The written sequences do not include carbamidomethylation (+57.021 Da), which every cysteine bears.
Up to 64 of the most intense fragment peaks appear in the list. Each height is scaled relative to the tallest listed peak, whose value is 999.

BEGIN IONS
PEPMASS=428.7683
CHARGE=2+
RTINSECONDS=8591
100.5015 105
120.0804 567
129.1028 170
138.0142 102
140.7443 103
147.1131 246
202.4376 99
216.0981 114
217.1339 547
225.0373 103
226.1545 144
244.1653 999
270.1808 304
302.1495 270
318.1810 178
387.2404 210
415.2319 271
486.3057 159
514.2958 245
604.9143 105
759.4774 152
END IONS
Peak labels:
y1+: 147.11
y2+: 244.17
y7+: 759.48
b3+: 302.15
b4+: 415.23
b5+: 514.30
y1-H2O+: 129.10
y2-H2O+: 226.15
a2+: 217.13
a4+: 387.24
a5+: 486.31
int. GLV: 270.18
int. FGL: 318.18
imm. F: 120.08
Assignment: PFGLVVPK - 99%
Formula: C43H69N9O9
Error: +0.3 ppm
Backbone bonds with an ion: 6 of 7
Neutral mass: 855.522 Da
Order taken from the database: F2-G3

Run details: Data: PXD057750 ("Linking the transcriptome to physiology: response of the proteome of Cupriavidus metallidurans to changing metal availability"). Sample organism: Cupriavidus metallidurans CH34. Conditions of this sample: medium: Tris-buffered mineral salt medium with sodium gluconate. The peptides come from proteins digested with trypsin. These are HCD spectra acquired on Orbitrap Exploris 480.